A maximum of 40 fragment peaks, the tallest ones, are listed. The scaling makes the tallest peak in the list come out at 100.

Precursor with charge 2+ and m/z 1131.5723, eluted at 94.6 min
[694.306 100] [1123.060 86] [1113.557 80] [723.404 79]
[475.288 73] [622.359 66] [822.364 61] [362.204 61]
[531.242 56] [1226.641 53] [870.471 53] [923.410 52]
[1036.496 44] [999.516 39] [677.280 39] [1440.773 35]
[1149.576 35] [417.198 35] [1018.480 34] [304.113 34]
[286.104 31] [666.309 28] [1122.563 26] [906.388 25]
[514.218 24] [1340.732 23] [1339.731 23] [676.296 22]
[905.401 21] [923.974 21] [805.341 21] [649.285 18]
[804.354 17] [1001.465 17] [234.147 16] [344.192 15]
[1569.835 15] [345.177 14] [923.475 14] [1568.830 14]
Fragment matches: y2 (234.147) | b3-H2O (286.104) | b3 (304.113) | y3-H2O (344.192) | y3-NH3 (345.177) | y3 (362.204) | b4 (417.198) | y4 (475.288) | b5-NH3 (514.218) | b5 (531.242) | y5 (622.359) | a6 (666.309) | b6-H2O (676.296) | b6-NH3 (677.280) | b6 (694.306) | y6 (723.404) | b7-H2O (804.354) | b7-NH3 (805.341) | b7 (822.364) | y7 (870.471) | b8-H2O (905.401) | b8-NH3 (906.388) | b8 (923.410) | y15++ (923.475) | y15++ M+1 (923.974) | y8 (999.516) | b9-H2O (1018.480) | b9 (1036.496) | y9 (1113.557) | p-H2O++ (1122.563) | p-NH3++ (1123.060) | b10 (1149.576) | y10 (1226.641) | y11 (1339.731) | y11 M+1 (1340.732) | y12 (1440.773) | y13 (1568.830) | y13 M+1 (1569.835)
Leading candidate: SSEINYQTLLNEFTFIQSK - 99%
Modified residues: none; Elemental formula: C102H156N24O34; Calculated monoisotopic mass: 2261.1216 Da; Bond coverage: 15 of 18; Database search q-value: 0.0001; Order taken from the database: S1-E3, S18-K19

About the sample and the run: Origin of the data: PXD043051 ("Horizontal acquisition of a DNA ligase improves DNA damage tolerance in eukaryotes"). organism=Adineta vaga. The sample: material: whole animal soluble protein extract. The proteins underwent trypsin digestion. Measured on timsTOF Pro.